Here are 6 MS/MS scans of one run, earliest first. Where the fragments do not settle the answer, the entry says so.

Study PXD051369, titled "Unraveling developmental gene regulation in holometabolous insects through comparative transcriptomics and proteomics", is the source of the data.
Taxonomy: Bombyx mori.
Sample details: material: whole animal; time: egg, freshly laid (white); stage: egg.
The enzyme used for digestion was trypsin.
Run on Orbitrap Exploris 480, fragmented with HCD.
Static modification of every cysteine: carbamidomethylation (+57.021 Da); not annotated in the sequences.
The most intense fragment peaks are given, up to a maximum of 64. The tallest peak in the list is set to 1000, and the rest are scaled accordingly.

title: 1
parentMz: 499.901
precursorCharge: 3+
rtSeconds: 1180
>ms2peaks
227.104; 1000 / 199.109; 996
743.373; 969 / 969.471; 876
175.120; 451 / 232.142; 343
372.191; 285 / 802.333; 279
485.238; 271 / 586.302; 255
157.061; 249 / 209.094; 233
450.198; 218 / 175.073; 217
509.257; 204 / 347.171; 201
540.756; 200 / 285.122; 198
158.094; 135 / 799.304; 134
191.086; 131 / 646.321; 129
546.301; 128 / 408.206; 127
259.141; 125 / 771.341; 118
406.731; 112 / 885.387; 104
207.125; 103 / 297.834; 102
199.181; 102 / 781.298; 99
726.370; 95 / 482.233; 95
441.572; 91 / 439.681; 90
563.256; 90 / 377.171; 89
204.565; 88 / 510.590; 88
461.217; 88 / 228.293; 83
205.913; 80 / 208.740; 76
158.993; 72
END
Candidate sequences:
  SSQPEPEPHTSSSK	90%
Intensity explained: 37% | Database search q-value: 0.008 | Source protein: DNA replication licensing factor MCM3 (101738840, A0A8R2AGM5) | Precursor neutral mass: 1496.681 Da
What each peak is:
* 743.373 = y7
* 969.471 = y9
* 372.191 = y7^2+
* 485.238 = y9^2+
* 157.061 = b2-18
* 175.073 = b2
* 509.257 = y5
* 540.756 = y10-18^2+
* 285.122 = b3-18
* 646.321 = y6
* 408.206 = y4
* 461.217 = PEPH internal

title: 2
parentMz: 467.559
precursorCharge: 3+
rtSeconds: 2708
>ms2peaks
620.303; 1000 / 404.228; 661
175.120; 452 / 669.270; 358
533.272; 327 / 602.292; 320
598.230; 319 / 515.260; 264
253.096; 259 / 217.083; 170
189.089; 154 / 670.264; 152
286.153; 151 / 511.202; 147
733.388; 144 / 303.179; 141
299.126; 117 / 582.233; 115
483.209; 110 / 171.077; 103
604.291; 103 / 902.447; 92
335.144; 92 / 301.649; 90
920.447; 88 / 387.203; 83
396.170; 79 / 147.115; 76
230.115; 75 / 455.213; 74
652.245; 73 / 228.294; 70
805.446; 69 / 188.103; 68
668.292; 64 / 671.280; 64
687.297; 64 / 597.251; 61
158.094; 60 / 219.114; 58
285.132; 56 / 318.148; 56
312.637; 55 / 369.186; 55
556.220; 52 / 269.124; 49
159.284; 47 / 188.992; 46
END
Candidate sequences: not identified
Precursor neutral mass: 1399.655 Da

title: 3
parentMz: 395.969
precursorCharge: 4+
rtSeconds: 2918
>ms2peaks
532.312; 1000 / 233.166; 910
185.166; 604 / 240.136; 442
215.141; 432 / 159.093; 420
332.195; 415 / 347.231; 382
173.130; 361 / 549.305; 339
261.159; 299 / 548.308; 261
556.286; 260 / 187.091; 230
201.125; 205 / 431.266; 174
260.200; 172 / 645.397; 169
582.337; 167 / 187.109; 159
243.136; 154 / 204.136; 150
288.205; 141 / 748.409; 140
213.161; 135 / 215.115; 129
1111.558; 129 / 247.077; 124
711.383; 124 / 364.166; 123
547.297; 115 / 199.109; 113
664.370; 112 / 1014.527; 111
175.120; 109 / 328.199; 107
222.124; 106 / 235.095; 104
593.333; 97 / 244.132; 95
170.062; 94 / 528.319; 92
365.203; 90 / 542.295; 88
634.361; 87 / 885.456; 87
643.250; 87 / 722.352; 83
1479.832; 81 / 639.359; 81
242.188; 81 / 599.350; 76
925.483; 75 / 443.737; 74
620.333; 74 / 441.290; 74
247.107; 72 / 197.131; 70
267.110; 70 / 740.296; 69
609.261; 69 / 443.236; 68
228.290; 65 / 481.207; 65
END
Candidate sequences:
  VIEKPEHNTWSIK	99%
Intensity explained: 24% | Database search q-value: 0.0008 | Source protein: Uncharacterized protein (101746510, A0A8R2DMK0) | Precursor neutral mass: 1579.847 Da
What each peak is:
* 185.166 = a2
* 159.093 = imm. W
* 347.231 = y3
* 556.286 = y9^2+
* 260.200 = y2
* 748.409 = y6
* 213.161 = b2
* 1111.558 = y9
* 364.166 = PEH internal
* 634.361 = y5
* 885.456 = y7
* 242.188 = y2-18
* 443.737 = y7^2+ 13C
* 620.333 = y10^2+
* 443.236 = y7^2+

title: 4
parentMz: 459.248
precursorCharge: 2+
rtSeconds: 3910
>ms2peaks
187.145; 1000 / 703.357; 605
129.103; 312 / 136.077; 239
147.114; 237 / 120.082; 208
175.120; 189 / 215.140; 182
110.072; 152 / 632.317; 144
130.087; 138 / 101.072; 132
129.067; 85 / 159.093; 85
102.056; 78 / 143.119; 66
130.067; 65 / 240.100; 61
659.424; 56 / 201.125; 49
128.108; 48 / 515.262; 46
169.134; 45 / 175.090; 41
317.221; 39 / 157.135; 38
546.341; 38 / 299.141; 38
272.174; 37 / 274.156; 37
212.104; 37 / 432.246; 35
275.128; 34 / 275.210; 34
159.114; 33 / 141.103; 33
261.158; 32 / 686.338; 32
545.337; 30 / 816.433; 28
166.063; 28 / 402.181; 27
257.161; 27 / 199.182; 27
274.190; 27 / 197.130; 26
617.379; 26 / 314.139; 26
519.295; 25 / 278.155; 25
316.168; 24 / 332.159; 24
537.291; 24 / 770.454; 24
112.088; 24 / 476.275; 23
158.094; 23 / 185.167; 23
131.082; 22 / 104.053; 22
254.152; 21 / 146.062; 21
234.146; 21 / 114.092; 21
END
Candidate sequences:
  TLAGDWVR	85%
Intensity explained: 47% | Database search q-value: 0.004 | Precursor neutral mass: 916.481 Da
What each peak is:
* 187.145 = a2
* 703.357 = y6
* 175.120 = y1
* 215.140 = b2
* 632.317 = y5
* 101.072 = AG-28 internal
* 129.067 = AG internal
* 159.093 = imm. W
* 257.161 = y2-17
* 274.190 = y2
* 197.130 = b2-18
* 112.088 = imm. R-17
* 158.094 = y1-17

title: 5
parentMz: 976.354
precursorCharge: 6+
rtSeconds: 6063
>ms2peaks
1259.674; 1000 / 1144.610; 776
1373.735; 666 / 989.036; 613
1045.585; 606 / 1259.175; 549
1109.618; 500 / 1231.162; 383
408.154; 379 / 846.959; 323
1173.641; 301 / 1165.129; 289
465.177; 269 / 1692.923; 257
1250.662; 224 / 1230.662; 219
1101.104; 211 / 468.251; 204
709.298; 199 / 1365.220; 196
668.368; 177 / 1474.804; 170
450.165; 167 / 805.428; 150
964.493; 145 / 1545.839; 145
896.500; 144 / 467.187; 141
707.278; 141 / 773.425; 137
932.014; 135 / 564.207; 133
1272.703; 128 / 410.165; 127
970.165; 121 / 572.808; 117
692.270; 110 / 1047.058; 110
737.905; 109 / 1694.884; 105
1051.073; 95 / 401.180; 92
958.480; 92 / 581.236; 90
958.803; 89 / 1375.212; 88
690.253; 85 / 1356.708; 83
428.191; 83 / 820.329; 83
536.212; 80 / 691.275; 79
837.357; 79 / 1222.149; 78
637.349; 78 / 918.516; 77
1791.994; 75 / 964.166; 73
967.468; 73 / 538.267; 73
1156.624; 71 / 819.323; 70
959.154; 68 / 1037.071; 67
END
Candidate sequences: no reliable match
Precursor neutral mass: 5852.080 Da

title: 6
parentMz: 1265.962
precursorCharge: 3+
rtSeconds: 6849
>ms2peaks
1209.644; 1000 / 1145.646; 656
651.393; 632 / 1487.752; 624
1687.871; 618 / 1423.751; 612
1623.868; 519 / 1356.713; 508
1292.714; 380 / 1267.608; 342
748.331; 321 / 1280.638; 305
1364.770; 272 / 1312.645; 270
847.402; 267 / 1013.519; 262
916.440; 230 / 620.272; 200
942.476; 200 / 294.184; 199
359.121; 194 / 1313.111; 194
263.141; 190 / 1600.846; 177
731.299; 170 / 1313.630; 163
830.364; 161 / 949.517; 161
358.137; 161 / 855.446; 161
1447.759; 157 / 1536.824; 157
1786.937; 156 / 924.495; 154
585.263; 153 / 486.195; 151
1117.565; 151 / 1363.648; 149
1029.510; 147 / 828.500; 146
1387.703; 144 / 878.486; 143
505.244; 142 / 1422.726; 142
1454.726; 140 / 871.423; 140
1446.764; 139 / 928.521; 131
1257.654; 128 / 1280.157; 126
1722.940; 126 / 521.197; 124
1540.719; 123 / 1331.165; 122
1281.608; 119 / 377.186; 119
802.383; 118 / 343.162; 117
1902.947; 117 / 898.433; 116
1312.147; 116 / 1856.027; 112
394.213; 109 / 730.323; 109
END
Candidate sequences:
  LVDQDFGLALTPNDM[Oxidation]LAAVACPVLSEDYFRPWR	60%
Precursor neutral mass: 3794.864 Da
What each peak is:
* 1312.645 = y22^2+ 13C
* 924.495 = y6
* 1454.726 = y25^2+
* 871.423 = b8-17
* 898.433 = y14^2+
* 1312.147 = y22^2+